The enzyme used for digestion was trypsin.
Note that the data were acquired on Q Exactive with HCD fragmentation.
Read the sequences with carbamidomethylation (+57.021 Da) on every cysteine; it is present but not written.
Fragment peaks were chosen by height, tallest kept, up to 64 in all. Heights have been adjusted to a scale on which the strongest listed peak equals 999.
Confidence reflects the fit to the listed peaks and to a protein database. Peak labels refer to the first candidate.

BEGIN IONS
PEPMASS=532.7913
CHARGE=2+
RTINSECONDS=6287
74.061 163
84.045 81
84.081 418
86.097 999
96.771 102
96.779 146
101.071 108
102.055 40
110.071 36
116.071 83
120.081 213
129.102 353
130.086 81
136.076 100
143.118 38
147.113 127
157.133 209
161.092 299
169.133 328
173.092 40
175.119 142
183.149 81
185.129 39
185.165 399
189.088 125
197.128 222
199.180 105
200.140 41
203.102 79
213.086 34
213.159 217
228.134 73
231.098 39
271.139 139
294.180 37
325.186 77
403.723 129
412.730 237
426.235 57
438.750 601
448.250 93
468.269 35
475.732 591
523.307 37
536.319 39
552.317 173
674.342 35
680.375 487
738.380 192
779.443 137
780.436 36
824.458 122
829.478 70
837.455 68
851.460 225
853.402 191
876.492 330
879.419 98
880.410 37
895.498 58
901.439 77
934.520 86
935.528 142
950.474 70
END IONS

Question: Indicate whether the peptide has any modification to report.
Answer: No modification to report.

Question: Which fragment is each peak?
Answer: y1 +R (175.12), y4 +LTY (552.32), y5 +Q (680.38), y6 +V (779.44), y7 +P (876.49), y7²⁺ (438.75), b2 +TS (189.09), a1 (74.06), a2 (161.09), int. PVQ (325.19), Q-NH3 immonium (84.05), L/I immonium (86.10), Q immonium (101.07), Y immonium (136.08)

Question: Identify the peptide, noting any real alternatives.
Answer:
1. TSPVQLTYR	high